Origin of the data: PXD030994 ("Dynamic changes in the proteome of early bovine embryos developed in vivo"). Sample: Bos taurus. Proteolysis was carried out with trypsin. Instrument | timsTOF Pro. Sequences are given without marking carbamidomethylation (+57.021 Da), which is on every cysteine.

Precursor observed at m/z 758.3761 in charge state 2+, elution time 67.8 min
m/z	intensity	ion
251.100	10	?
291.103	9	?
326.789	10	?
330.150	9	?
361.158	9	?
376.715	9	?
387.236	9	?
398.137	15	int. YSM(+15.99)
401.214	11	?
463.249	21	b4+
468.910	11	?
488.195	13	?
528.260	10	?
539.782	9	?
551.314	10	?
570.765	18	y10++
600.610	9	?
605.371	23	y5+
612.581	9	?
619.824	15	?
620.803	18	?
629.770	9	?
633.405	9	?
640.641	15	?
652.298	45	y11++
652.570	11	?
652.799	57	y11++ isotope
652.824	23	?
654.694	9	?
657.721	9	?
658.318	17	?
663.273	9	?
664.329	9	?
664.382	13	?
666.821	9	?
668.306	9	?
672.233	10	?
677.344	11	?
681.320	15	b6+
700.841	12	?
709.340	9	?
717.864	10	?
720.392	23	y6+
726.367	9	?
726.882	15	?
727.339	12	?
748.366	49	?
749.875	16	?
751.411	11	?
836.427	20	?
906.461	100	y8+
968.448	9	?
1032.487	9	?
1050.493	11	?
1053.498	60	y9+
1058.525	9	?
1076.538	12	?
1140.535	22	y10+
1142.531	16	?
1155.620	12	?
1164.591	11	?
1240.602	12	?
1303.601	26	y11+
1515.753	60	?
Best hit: VIYSM(+15.99)ADDGLLFR
Est. probability: 0.99
Mods: oxidation on M5 | Chemical formula: C68H106N16O21S | Calculated mass: 1514.7439 Da | Share of listed intensity explained: 39% | Taxon: Bos taurus | Stretches of unproven order: V1-I2, G9-R13